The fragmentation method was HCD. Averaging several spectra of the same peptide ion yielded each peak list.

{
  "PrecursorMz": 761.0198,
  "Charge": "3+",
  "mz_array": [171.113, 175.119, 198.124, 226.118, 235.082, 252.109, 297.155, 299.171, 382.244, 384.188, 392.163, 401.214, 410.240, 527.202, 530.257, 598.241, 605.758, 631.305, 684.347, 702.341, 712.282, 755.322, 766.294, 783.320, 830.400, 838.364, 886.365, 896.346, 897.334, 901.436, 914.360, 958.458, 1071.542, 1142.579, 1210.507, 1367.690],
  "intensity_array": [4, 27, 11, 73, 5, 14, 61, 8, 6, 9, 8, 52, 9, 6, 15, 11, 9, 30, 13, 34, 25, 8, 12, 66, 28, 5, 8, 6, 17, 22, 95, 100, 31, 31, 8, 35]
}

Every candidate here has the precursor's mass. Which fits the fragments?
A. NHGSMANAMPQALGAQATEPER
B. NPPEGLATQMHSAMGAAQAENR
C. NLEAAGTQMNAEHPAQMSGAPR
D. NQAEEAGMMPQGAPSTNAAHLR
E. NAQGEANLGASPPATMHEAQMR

Candidate A: NHGSMANAMPQALGAQATEPER. b and y ion matches: 21 for A, 1 for B, 1 for C, 1 for D and 1 for E.

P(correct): 0.99
Assignments: 175.119 y1 | 401.214 y3 | 530.257 y4 | 631.305 y5 | 702.341 y6 | 830.400 y7 | 901.436 y8 | 958.458 y9 | 1071.542 y10 | 1142.579 y11 | 1367.690 y13 | 684.347 y13²⁺ | 252.109 b2 | 527.202 b5 | 598.241 b6 | 712.282 b7 | 783.320 b8 | 392.163 b8²⁺ | 914.360 b9 | 1210.507 b12 | 605.758 b12²⁺ | 384.188 y3-NH3 | 235.082 b2-NH3 | 766.294 b8-NH3 | 896.346 b9-H2O | 897.334 b9-NH3 | 755.322 a8 | 886.365 a9 | 171.113 int(LG) | 198.124 int(PQ-CO) | 226.118 int(PQ) | 297.155 int(PQA) | 410.240 int(PQAL)